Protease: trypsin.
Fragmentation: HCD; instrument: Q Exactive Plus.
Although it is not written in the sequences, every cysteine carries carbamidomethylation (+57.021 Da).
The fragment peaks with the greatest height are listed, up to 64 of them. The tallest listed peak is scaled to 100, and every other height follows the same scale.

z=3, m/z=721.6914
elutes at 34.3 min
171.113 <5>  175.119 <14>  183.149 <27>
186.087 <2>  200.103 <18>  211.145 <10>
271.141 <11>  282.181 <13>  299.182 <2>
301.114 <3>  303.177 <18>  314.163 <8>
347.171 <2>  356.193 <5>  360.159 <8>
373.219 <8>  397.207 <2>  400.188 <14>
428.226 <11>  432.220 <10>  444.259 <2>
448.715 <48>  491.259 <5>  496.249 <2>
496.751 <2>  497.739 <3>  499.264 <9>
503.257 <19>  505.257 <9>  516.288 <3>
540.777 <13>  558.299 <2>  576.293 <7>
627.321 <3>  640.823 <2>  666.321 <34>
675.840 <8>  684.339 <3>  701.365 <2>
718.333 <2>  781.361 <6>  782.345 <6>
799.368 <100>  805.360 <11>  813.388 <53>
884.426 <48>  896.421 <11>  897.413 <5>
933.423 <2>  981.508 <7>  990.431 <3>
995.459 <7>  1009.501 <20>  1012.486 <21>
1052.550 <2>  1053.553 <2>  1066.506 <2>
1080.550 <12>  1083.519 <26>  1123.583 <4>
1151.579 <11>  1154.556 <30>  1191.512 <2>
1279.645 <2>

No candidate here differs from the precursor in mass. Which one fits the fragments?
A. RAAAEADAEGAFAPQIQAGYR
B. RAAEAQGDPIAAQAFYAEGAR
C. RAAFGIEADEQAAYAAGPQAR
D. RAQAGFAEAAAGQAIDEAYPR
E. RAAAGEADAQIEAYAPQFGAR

RAAEAQGDPIAAQAFYAEGAR, option B. Matched b and y ions per candidate: 4 for A, 28 for B, 2 for C, 2 for D and 8 for E.

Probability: 99%
What each peak is: b8 = 799.368; y7 = 813.388; b9²⁺ = 448.715; y8 = 884.426; y6 = 666.321; y11 = 1154.556; int(PI-CO) = 183.149; y10 = 1083.519; y9 = 1012.486; b10 = 1009.501; y5 = 503.257; y3 = 303.177; int(AQ) = 200.103; b8²⁺ = 400.188; y1 = 175.119; int(PIA) = 282.181; b11²⁺ = 540.777; b11 = 1080.550; int(AAQ) = 271.141; b9 = 896.421; b4 = 428.226; b12 = 1151.579; y4 = 432.220; int(PI) = 211.145; b5 = 499.264; b10²⁺ = 505.257; b6²⁺ = 314.163; b14²⁺ = 675.840; y9-NH3 = 995.459; b12²⁺ = 576.293; a10 = 981.508; b8-NH3 = 782.345; b8-H2O = 781.361; a12 = 1123.583; b7 = 684.339; int(QGD) = 301.114; y9-H2O²⁺ = 497.739; b6 = 627.321; int(QG) = 186.087; int(DPIA) = 397.207; a11 13C = 1053.553; b3 = 299.182; b13 = 1279.645; a11 = 1052.550; int(QAF) = 347.171; b10-H2O²⁺ = 496.249